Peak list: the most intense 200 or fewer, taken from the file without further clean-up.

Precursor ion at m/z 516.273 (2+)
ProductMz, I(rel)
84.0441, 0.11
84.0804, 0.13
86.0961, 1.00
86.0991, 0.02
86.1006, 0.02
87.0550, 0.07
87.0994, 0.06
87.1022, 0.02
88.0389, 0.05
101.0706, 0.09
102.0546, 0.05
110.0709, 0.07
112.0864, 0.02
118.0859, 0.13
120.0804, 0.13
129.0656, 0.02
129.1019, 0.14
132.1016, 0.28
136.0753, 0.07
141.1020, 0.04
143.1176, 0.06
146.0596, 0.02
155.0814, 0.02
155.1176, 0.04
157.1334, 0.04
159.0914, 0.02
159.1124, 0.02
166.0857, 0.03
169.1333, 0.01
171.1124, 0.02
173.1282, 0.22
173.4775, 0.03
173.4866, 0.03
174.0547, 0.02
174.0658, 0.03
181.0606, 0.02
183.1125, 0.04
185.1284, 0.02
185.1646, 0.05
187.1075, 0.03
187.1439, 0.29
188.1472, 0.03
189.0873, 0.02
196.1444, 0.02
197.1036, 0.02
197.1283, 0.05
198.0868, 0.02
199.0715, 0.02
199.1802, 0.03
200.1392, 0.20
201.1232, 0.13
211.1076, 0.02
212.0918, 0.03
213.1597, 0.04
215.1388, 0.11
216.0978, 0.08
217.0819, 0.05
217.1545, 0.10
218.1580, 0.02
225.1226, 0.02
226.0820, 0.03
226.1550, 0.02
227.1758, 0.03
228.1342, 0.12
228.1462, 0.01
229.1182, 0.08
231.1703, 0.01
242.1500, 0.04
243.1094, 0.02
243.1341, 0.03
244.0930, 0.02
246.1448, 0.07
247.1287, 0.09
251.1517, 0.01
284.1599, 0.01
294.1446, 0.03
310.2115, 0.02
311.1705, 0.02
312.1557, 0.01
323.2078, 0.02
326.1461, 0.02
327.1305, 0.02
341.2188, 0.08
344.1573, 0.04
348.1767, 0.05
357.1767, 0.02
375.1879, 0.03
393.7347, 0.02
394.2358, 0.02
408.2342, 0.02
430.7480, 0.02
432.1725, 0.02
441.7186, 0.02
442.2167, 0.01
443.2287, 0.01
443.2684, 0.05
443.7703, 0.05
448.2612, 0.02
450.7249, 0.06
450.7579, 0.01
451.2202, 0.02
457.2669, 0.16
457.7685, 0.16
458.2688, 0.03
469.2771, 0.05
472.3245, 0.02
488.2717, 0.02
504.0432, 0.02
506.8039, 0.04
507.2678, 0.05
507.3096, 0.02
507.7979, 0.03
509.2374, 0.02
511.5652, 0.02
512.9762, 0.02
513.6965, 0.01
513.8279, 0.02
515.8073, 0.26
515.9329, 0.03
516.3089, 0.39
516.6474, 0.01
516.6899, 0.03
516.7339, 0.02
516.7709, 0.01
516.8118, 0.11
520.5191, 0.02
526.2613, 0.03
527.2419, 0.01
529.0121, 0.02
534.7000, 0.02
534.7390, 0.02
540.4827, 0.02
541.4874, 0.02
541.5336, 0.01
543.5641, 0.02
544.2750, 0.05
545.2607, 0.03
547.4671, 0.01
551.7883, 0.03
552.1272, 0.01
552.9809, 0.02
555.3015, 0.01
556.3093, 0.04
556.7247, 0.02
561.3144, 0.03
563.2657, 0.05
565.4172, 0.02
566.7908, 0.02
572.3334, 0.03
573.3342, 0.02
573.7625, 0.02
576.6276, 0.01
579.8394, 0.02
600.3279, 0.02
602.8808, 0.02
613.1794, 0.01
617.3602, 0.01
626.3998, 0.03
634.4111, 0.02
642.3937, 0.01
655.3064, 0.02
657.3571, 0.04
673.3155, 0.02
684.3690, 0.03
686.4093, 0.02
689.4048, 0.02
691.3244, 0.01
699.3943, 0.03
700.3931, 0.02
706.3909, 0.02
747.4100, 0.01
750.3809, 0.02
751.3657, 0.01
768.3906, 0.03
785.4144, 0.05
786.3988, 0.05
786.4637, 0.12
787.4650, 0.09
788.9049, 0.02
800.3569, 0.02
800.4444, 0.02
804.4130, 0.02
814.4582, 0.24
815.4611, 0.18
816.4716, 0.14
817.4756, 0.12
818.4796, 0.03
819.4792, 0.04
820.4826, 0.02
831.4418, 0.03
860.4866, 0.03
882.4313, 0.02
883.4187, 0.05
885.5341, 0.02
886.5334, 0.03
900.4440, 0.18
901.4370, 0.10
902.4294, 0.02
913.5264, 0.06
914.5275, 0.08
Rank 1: NLLQSQTDL
Est. probability: 99%
Formula: C43H74N12O17
Intensity explained: 29%
Bond coverage: 7 of 8
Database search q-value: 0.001
Stretches of unproven order: N1-L2
Peaks accounted for:
| m/z | ion |
|---|---|
| 84.0441 | immonium Q-NH3 |
| 86.0961 | immonium L/I |
| 87.0550 | a1 |
| 88.0389 | immonium D |
| 101.0706 | immonium Q |
| 132.1016 | y1 |
| 200.1392 | a2 |
| 211.1076 | b2-NH3 |
| 228.1342 | b2 |
| 229.1182 | y2-H2O |
| 247.1287 | y2 |
| 323.2078 | b3-H2O |
| 326.1461 | internal QSQ-H2O |
| 341.2188 | b3 |
| 344.1573 | internal QSQ |
| 348.1767 | y3 |
| 432.1725 | internal SQTD |
| 469.2771 | b4 |
| 507.2678 | precursor-H2O^2+ |
| 545.2607 | y5-H2O |
| 556.3093 | b5 |
| 563.2657 | y5 |
| 673.3155 | y6-H2O |
| 684.3690 | b6 |
| 691.3244 | y6 |
| 768.3906 | b7-NH3 |
| 785.4144 | b7 |
| 786.3988 | y7-H2O |
| 804.4130 | y7 |
| 882.4313 | b8-H2O |
| 883.4187 | b8-NH3 |
| 900.4440 | b8 |

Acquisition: The sample material stems from Homo sapiens. The sample: run type: fraction series; strain: SK-N-MC expressing HLA-A*02:01; material: cells; health: Ewing sarcoma; treatment: interferon gamma; dose: 100 IU/mL; time: 24 h; extract: HLA class I peptides (bb7.2 immunoprecipitation); fraction: 9. No protease was added before measurement. Which instrument and fragmentation? Orbitrap Fusion and HCD.